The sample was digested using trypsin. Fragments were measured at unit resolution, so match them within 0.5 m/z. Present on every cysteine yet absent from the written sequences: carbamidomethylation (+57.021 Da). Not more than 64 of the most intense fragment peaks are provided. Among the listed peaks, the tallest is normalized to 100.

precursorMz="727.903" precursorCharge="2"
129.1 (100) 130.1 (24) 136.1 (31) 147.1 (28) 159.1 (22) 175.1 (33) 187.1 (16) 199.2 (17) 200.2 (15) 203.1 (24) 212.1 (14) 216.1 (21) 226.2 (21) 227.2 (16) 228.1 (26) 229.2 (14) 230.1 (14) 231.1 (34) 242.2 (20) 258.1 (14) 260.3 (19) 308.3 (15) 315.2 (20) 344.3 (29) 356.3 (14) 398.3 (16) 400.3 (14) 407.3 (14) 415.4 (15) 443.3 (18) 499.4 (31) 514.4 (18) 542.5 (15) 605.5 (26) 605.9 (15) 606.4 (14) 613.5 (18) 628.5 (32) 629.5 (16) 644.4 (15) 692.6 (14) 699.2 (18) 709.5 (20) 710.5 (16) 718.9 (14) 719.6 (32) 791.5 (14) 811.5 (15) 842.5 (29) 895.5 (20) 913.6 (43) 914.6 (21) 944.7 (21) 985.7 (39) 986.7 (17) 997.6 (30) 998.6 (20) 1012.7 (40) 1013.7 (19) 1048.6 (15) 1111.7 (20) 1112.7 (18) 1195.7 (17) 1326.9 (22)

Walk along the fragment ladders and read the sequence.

The precursor m/z of 727.903 at charge 2+ translates to a neutral mass of 1453.791 Da.

y series, C-terminal end first, starting from the mass of water plus a proton (19.018):
y1 147.1: +128.1 = K/Q
y2 260.3: +113.2 = L/I
y3 407.3: +147.0 = F
y ion 842.5: +435.2 = an unresolved gap
y ion 913.6: +71.1 = A
y ion 1012.7: +99.1 = V
y ion 1111.7: +99.0 = V
y ion 1326.9: +215.2 = perhaps K/Q + S, or N + T (order unknown)
What is left from the last y ion to MH+: 127.9 = K/Q

The b ladder begins at 1.007 (a proton) and is read from the N-terminus:
b2 216.1: +215.1 = perhaps K/Q + S, or N + T (order unknown)
b3 344.3: +128.2 = K/Q
b4 443.3: +99.0 = V
b5 542.5: +99.2 = V
b6 613.5: +71.0 = A
b ion 1048.6: +435.1 = an unresolved gap
b ion 1195.7: +147.1 = F
From the end of the b ladder to the whole peptide (MH+, less water): 241.1 = perhaps K/Q + L/I (order unknown)

Joining the ladders at b 216.1 and y 1326.9: 87.2 = S

What the steps support is (K/Q)S(K/Q)VVA[435.1]FL(K/Q); they leave the rest open. Mass does not tell L from I, so L stands for either.

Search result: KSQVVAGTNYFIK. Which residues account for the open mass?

435.1: GTNY, 435.175 by calculation
Peptide mass: 1453.793 Da (calculated).

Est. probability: 99%
Peaks accounted for:
129.1  y1-H2O
136.1  imm(Y)
147.1  y1
199.2  b2-NH3
216.1  b2
242.2  y2-H2O
260.3  y2
344.3  b3
407.3  y3
415.4  a4
443.3  b4
514.4  a5
542.5  b5
613.5  b6
718.9  p-H2O(2+)
842.5  y7
895.5  y8-H2O
913.6  y8
914.6  y8 M+1
1012.7  y9
1013.7  y9 M+1
1048.6  b10
1111.7  y10
1112.7  y10 M+1
1195.7  b11
1326.9  y12